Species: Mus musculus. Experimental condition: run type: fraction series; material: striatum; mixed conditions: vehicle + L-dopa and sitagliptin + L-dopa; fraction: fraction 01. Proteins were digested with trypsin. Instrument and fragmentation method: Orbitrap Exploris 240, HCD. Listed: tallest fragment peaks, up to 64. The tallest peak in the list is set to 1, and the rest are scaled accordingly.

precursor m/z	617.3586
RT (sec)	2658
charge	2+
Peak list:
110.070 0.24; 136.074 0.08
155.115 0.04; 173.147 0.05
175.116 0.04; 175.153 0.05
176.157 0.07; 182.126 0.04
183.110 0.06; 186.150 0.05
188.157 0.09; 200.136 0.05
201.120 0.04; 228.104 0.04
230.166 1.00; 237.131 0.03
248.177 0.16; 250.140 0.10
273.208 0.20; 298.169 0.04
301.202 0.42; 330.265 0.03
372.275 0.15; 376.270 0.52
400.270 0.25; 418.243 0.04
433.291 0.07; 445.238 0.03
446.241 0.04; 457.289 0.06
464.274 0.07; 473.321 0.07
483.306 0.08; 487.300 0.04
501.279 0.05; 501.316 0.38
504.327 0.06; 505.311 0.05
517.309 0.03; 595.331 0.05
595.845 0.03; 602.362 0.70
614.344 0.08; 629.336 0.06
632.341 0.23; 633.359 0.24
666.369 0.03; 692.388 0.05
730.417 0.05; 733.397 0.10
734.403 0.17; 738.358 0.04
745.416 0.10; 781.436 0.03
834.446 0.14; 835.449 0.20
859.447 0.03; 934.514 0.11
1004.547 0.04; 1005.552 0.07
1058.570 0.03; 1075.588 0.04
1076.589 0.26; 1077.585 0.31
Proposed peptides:
1) [TMT6plex]-AVTMPEK[TMT6plex]	99%
Elemental formula: C49[13C]8H98N10[15N]2O15S | Calculated mass: 1232.7204 Da | Precursor mass error: -14.4 ppm | Intensity explained: 52% | Cleavages seen: 6 of 6 | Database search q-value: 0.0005 | Protein: F-box only protein 7 (Fbxo7, Q3U7U3) | Residues: 221-227 | Order not fixed by the main ion series: none
What each peak is: 376.270 is y1; 505.311 is y2; 602.362 is y3; 733.397 is y4; 834.446 is y5; 301.202 is b1; 400.270 is b2; 501.316 is b3; 487.300 is y2-H2O; 483.306 is b3-H2O; 614.344 is b4-H2O; 273.208 is a1; 372.275 is a2; 473.321 is a3; 230.166 is cleaved tag